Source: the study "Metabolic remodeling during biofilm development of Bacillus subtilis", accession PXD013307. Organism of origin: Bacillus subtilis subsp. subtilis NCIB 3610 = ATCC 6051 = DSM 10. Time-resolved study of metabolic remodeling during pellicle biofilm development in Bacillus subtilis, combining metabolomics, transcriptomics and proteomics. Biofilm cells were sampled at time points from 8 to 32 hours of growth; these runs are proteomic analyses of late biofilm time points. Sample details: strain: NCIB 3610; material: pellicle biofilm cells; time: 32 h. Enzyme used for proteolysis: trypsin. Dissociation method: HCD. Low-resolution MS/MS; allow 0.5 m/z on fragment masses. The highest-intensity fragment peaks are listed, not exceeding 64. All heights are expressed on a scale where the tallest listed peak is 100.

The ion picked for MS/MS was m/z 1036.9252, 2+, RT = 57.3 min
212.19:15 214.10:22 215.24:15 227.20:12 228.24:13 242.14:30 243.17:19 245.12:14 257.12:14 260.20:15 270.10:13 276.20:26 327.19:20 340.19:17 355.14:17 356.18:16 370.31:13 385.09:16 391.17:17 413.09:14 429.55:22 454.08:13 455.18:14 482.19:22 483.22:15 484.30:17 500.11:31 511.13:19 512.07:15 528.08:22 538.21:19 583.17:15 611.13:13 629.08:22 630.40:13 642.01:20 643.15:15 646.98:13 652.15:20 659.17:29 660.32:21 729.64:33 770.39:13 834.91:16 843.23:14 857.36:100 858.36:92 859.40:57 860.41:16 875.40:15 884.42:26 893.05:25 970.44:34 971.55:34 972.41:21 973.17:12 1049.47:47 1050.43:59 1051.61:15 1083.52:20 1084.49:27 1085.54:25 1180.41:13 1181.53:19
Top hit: EGTDDEMDMPNWNFMLK (confident, 99%)
Modified residues: none
Chemical formula: C88H129N21O31S3
Calculated monoisotopic mass: 2071.8325 Da
Mass error: +1.6 ppm
Intensity explained: 18%
Bond coverage: 5 of 16
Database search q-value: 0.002
Protein match: D-alanyl-D-alanine carboxypeptidase DacA (dacA, P08750)
Species: Bacillus subtilis
Measured neutral mass: 2071.836 Da
Residues the ladder does not order: E1-D8, P10-W12, M15-K17
Explained peaks: 391.17 [y3+ +MLK]; 538.21 [y4+ +F]; 652.15 [y5+ +N]; 1049.47 [y8+ +PNW]; 1180.41 [y9+ +M]; 242.14 [y2-H2O+]; 270.10 [b3-H2O+]; 385.09 [b4-H2O+]; 500.11 [b5-H2O+]; 629.08 [b6-H2O+]; 875.40 [b8-H2O+]; 260.20 [y2+ or a3+]